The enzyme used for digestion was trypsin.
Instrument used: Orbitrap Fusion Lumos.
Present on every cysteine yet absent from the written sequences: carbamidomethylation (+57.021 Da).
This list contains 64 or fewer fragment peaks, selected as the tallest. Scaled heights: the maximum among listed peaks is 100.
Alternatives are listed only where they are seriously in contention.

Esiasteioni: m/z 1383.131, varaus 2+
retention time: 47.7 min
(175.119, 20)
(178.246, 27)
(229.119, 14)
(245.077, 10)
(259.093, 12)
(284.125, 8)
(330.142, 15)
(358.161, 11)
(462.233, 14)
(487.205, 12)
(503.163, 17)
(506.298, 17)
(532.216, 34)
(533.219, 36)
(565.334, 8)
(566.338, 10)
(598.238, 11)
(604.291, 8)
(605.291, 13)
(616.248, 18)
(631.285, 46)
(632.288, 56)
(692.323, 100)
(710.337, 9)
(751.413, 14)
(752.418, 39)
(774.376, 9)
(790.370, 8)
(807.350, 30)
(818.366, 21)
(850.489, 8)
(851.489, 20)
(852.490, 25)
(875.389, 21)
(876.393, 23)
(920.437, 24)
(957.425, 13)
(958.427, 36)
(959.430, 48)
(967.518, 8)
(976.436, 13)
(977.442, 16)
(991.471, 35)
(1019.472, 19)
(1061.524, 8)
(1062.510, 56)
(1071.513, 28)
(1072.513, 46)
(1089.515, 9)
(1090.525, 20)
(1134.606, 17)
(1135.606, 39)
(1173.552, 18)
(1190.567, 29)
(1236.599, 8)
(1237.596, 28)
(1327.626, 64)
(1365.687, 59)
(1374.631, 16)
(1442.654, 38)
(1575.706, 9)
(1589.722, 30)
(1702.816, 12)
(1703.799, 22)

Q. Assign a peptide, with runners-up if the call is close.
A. LDEEELGNYLFDHQAALDSE(+14.02)GTER (confidence 0.85)

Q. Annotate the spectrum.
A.
ion	m/z
y1	175.119
b2	229.119
b3	358.161
y4	462.233
b4	487.205
int. DEEE	503.163
b5-H2O	598.238
y5	605.291
b5	616.248
y6	692.323
y7	807.350
y8	920.437
y9	991.471
y10	1062.510
y11-NH3	1173.552
y11	1190.567
y12	1327.626
p-NH3++	1374.631
y13	1442.654
b13	1575.706
y14	1589.722
y15	1702.816